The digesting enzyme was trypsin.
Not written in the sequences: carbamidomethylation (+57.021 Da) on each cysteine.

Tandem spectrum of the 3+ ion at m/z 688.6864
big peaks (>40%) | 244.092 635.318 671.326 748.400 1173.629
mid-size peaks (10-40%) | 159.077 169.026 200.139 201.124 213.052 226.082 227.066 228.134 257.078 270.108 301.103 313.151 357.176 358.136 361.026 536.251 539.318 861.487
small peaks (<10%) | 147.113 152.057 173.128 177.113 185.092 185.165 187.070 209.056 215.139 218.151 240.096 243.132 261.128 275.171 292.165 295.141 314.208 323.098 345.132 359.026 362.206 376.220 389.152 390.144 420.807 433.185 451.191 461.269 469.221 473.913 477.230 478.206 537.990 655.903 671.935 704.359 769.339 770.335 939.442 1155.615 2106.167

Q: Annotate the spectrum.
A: 147.113 y1, 218.151 y2, 275.171 y3, 376.220 y4, 536.251 y5, 635.318 y6, 748.400 y7, 861.487 y8, 1173.629 y11, 244.092 b2, 358.136 b3, 200.139 y2-H2O, 201.124 y2-NH3, 1155.615 y11-H2O, 226.082 b2-H2O, 227.066 b2-NH3, 159.077 TG internal, 185.092 PS internal, 215.139 IE-CO internal, 228.134 NI internal, 243.132 IE internal, 292.165 YK internal, 295.141 PSQ-H2O internal, 313.151 PSQ internal, 357.176 NIE internal, 390.144 CTGA internal, 539.318 PSQII internal

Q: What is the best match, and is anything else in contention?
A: DQNIEYKPSQIIVCTGAK
Confidence in the match: confident